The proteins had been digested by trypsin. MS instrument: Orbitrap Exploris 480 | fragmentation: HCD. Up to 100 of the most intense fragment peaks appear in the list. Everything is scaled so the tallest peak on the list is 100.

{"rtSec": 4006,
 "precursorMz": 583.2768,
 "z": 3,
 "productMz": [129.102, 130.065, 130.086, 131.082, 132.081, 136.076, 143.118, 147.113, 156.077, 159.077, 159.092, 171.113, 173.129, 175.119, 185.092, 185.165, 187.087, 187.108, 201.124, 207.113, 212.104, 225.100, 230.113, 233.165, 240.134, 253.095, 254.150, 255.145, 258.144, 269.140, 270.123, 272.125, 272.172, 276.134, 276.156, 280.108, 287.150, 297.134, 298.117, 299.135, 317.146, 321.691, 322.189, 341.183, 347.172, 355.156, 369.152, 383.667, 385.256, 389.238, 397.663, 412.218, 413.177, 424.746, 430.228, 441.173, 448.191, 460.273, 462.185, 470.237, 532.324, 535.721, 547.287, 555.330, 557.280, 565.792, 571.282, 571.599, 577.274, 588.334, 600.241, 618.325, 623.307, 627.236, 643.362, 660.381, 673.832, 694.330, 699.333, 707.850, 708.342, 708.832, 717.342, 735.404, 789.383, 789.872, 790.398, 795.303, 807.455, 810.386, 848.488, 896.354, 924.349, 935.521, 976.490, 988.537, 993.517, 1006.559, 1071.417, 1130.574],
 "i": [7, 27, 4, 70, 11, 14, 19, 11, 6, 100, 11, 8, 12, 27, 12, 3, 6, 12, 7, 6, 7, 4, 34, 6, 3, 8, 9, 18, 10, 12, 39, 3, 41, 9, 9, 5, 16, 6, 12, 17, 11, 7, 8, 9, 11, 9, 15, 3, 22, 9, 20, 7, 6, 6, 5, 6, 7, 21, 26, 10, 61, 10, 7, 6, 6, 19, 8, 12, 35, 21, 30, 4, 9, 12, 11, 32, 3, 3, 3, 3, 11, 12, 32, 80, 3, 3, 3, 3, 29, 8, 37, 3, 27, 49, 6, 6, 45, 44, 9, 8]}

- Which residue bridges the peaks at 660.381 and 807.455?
  The distance between the peaks is 147.074, which fits the residue mass of phenylalanine (F), 147.068.

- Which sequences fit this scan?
    QWSTDHGEFQFLPR	near certain

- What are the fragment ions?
  159.09 -> W immonium, 175.12 -> y_1, 255.15 -> y_2-NH3, 272.17 -> y_2, 287.15 -> a_2, 297.13 -> b_2-H2O, 298.12 -> b_2-NH3, 369.15 -> b_6-H2O^2, 385.26 -> y_3, 397.66 -> b_7-H2O^2, 441.17 -> internal STDH, 462.19 -> b_8-H2O^2, 532.32 -> y_4, 535.72 -> b_9-H2O^2, 557.28 -> y_9-NH3^2, 565.79 -> y_9^2, 577.27 -> prec-H2O^3, 600.24 -> b_5-H2O, 623.31 -> y_10^2, 643.36 -> y_5-NH3, 660.38 -> y_5, 673.83 -> y_11^2, 708.34 -> y_12-H2O^2, 708.83 -> y_12-NH3^2, 717.34 -> y_12^2, 795.30 -> b_7-NH3, 807.46 -> y_6, 810.39 -> y_13^2, 924.35 -> b_8-NH3, 976.49 -> y_8-NH3, 993.52 -> y_8, 1071.42 -> b_9-NH3, 1130.57 -> y_9
Probable second peptide in the scan: SAASLFQAIEK/2 at m/z 582.82, with 147.11 -> y_1, 159.08 -> b_2, 230.11 -> b_3, 276.16 -> y_2, 317.15 -> b_4, 389.24 -> y_3, 430.23 -> b_5, 460.27 -> y_4, 588.33 -> y_5, 735.40 -> y_6, 848.49 -> y_7, 935.52 -> y_8, 1006.56 -> y_9